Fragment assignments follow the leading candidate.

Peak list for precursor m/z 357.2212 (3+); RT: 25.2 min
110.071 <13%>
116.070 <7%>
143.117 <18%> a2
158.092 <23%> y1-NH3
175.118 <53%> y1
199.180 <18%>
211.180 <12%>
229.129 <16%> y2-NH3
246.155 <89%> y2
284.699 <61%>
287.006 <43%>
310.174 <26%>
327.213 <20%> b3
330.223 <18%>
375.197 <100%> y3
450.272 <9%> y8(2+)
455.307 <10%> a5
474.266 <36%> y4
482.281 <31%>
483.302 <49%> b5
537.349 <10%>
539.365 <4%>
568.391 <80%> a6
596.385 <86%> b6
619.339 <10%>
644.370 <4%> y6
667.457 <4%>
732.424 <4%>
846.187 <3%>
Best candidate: GLRVGLVEAR - 99%
Modified residues: none; Explained intensity: 69%; Bond coverage: 8 of 9

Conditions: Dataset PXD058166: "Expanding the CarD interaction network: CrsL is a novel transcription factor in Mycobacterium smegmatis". Organism: Mycolicibacterium smegmatis. Sample details: material: cells; genotype: CarD-FLAG; treatment: anhydrotetracycline induction; dose: 1 ng/mL anhydrotetracycline; time: stationary phase (24 h); medium: Middlebrook 7H9 with 0.2% glycerol and 0.05% Tween 80; extract: anti-FLAG immunoprecipitation eluate. The protein sample was treated with trypsin for digestion. Instrument = Orbitrap Fusion Lumos; fragmentation = HCD.